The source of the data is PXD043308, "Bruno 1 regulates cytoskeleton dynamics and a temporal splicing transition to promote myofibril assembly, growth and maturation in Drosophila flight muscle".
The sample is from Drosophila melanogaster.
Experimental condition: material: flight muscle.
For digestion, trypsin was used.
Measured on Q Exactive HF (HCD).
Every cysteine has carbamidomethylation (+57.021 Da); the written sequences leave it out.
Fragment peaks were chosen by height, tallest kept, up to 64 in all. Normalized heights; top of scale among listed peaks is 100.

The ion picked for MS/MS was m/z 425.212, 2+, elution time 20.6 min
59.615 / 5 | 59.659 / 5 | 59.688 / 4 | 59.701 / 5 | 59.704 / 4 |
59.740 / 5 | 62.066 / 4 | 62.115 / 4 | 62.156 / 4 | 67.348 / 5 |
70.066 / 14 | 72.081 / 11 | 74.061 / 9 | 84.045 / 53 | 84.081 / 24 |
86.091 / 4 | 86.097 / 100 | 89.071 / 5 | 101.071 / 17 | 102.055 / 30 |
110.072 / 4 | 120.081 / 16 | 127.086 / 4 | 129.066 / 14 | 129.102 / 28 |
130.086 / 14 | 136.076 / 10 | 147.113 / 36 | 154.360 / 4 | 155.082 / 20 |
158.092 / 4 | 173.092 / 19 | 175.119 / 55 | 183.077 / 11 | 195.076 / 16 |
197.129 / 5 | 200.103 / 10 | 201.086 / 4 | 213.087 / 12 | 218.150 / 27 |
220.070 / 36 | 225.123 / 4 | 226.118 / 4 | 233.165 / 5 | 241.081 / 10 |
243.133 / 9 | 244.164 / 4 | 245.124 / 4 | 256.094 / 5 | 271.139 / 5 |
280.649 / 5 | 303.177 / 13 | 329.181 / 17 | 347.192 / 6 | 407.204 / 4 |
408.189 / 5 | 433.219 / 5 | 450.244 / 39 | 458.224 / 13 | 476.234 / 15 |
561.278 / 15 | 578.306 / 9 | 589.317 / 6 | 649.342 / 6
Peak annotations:
mz,ion
175.119,y(1) +R
303.177,y(2) +Q
450.244,y(3) +F
578.306,y(4) +Q
649.342,y(5) +A
201.086,b(2) +EA
158.092,y(1)-17
433.219,y(3)-17
561.278,y(4)-17
183.077,b(2)-18
102.055,a(1)
173.092,a(2)
271.139,internal-AAQ
84.045,imm E-18
101.071,imm Q
120.081,imm F
Possible sequences:
  EAAQFQR 98%
Mods: none; Formula: C36H56N12O12; Calculated monoisotopic mass: 848.4141 Da; Matched intensity: 34%; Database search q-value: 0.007; Protein match: Limpet, isoform K (Lmpt, Q7KUQ6); Position in protein: 1312-1318; Organism: Drosophila melanogaster